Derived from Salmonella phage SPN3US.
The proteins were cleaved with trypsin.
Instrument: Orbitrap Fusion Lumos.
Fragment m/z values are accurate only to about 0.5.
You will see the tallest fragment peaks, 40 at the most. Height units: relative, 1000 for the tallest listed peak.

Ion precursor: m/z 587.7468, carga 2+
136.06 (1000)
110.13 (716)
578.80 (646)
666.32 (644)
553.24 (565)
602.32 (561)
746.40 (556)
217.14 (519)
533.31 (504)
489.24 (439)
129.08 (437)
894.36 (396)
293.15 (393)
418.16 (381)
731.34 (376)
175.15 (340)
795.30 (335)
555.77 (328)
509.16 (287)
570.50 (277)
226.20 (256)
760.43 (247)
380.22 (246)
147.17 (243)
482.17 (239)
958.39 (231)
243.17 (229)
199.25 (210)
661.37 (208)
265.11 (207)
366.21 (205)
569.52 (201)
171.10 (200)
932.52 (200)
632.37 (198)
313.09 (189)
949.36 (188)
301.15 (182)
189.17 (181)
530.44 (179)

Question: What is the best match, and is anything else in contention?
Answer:
- TDYELAC[Carbamidomethyl]M[Oxidation]R 99%

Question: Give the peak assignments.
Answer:
- y1, 175.15
- y3, 482.17
- y4, 553.24
- y5, 666.32
- y6, 795.30
- y7, 958.39
- b2, 217.14
- b3, 380.22
- b4, 509.16
- a2, 189.17
- precursor-H2O^2, 578.80
- Y immonium, 136.06

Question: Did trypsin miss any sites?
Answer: No missed cleavages.